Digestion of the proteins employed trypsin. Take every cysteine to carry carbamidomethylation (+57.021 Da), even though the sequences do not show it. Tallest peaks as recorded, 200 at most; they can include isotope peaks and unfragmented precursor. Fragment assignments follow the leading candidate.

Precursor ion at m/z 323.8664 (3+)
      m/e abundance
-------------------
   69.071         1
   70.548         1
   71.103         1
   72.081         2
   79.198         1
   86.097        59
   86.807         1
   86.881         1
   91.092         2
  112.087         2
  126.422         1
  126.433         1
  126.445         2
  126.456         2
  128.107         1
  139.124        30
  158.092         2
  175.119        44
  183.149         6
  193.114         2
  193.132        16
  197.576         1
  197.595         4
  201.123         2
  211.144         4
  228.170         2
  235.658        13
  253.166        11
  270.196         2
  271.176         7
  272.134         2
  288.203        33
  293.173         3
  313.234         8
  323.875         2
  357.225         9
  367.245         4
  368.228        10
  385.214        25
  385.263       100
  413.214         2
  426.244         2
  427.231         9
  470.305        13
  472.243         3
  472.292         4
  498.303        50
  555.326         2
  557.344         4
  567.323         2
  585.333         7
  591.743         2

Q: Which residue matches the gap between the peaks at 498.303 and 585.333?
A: It works out to 87.030, which fits serine (S) (residue mass 87.032).

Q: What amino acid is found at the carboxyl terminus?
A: Arginine, written R.

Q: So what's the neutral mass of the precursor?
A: The neutral mass is 968.577 Da, from (m/z − 1.00728) × 3.

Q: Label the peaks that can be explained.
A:
385.263 y3
86.097 immonium L/I
498.303 b4
175.119 y1
288.203 y2
385.214 b3
193.132 y3^2
253.166 b2-NH3
368.228 y3-NH3
357.225 a3
271.176 y2-NH3
585.333 b5
183.149 int. PL-CO
472.292 y4
557.344 a5
367.245 y3-H2O
211.144 int. PL
293.173 b5^2
567.323 b5-H2O
201.123 int. LS
193.114 b3^2
272.134 int. RD
270.196 b2
112.087 immonium R-NH3
158.092 y1-NH3

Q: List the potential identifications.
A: IRDLSPLR (prob. 0.99)

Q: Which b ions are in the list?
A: b2, b3, b4 and b5.